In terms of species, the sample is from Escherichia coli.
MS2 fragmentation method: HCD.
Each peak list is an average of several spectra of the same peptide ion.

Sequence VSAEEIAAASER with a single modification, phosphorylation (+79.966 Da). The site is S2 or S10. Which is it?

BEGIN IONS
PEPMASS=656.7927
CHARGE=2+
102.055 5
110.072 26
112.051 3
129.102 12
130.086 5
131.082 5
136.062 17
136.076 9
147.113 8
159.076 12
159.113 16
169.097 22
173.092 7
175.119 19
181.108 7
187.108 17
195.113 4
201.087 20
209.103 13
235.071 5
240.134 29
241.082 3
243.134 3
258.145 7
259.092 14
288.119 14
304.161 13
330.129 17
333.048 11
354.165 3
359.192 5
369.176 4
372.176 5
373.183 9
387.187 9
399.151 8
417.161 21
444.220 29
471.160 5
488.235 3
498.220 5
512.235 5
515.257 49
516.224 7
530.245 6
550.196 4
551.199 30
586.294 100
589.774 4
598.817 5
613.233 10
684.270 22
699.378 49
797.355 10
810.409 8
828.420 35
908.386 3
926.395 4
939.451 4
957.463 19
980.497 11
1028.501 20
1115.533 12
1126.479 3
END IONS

The observation of b2 at 187.108, y5 at 613.233 and y6 at 684.270 is consistent with S10 and inconsistent with S2. The modified site is S10, giving VSAEEIAAAS(ph)ER.

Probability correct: 0.99
Marked peaks:
175.119 y1
304.161 y2
471.160 y3
613.233 y5
684.270 y6
797.355 y7
926.395 y8
1126.479 y10
187.108 b2
258.145 b3
387.187 b4
516.224 b5
373.183 y3-H3PO4
444.220 y4-H3PO4
515.257 y5-H3PO4
586.294 y6-H3PO4
699.378 y7-H3PO4
828.420 y8-H3PO4
908.386 y8-H2O
957.463 y9-H3PO4
1028.501 y10-H3PO4
1115.533 y11-H3PO4
169.097 b2-H2O
240.134 b3-H2O
369.176 b4-H2O
498.220 b5-H2O
159.113 a2
359.192 a4
488.235 a5
131.082 internal-SA-CO
159.076 internal-SA
173.092 internal-AE-CO
201.087 internal-AE
241.082 internal-EE-H2O
243.134 internal-EI
259.092 internal-EE
288.119 internal-SAE
330.129 internal-AEE
354.165 internal-EEI-H2O
372.176 internal-EEI
417.161 internal-SAEE
102.055 E immonium